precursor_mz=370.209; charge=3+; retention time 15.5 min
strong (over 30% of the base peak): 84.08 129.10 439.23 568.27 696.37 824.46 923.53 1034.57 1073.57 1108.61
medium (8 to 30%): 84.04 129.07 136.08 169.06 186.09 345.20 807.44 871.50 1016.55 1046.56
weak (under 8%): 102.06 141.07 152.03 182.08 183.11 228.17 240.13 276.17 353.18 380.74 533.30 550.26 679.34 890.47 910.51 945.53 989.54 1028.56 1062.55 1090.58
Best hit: GQVKKETRY - secure, 99%
Mods: none; Calculated mass: 1107.6037 Da; Explained intensity: 66%; Backbone bonds with an ion: 6 of 8; Protein match: Transmembrane protein 43 (TMEM43, Q9BTV4); Protein's organism: Homo sapiens; Stretches of unproven order: G1-Q2, T7-R8
Interpreted peaks: imm(E-H2O) 84.04; imm(K-NH3) 84.08; imm(E) 102.06; imm(Y) 136.08; b2-NH3 169.06; y1 182.08; b2 186.09; internal-VK 228.17; y3 439.23; y4-H2O 550.26; y4 568.27; y5-NH3 679.34; y5 696.37; y6-NH3 807.44; y6 824.46; b8-NH3 910.51; y7 923.53; y8-NH3 1034.57; precursor 1108.61

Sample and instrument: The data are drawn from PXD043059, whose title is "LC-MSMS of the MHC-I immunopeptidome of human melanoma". The sample was taken from Homo sapiens. Conditions of this sample: extract: MHC class I immunoprecipitated peptides. No protease was used to prepare these peptides. Note that the instrument was orbitrap.